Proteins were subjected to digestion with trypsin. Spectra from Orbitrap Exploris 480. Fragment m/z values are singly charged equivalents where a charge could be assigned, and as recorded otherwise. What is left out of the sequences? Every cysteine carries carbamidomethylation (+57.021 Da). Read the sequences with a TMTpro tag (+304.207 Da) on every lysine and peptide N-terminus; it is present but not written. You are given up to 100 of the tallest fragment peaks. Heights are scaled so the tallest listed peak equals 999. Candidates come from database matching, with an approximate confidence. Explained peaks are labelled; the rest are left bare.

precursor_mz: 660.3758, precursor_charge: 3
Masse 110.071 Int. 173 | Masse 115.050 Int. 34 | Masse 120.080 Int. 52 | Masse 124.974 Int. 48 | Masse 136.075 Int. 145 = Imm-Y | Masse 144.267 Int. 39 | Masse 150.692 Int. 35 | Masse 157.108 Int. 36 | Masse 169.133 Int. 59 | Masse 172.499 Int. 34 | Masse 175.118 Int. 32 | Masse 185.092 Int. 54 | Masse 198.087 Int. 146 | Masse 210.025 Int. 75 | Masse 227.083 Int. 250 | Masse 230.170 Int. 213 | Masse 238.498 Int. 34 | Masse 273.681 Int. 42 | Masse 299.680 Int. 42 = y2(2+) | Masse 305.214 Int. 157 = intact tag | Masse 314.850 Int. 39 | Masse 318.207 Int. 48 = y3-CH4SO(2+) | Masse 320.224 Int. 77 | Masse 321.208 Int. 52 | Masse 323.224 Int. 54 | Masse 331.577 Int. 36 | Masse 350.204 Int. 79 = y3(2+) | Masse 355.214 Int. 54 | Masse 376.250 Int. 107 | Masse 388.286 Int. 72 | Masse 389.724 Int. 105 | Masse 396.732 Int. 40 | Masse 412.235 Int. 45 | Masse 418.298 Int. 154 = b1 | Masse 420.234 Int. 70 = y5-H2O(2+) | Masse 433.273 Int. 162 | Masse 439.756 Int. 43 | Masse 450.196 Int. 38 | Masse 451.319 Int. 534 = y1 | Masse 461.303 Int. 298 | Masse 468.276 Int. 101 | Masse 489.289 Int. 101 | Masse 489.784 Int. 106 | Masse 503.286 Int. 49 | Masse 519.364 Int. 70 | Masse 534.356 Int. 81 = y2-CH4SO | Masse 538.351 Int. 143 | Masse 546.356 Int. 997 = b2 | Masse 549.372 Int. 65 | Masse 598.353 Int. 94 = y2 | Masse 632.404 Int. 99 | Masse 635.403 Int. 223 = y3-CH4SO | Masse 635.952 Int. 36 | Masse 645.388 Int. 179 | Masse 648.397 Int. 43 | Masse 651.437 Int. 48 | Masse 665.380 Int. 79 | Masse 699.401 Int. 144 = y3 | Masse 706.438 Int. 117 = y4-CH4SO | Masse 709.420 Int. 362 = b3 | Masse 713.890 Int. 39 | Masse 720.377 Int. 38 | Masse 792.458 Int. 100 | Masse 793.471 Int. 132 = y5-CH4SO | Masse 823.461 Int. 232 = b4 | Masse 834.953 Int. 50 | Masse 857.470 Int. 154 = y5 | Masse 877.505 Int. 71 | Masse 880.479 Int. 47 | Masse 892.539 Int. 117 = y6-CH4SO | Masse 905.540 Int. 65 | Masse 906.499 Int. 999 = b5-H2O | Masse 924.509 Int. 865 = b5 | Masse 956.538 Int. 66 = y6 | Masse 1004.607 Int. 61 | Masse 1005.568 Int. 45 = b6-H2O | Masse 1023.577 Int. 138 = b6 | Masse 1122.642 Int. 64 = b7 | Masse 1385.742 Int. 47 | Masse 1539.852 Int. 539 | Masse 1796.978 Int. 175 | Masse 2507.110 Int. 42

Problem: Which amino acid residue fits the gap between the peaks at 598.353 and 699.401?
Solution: Measured gap 101.048 versus residue mass 101.048: a match to threonine (T).

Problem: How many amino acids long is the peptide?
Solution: Its length is 12 residues.

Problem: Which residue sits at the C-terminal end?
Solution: The residue is lysine (K).

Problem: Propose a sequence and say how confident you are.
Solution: LQYNTVVSATM(+15.99)K
Match confidence: 0.99

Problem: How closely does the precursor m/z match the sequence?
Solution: The computed m/z is 660.3758; the error is therefore +0.1 ppm.

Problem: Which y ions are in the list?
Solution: y1, y2, y3, y5 and y6.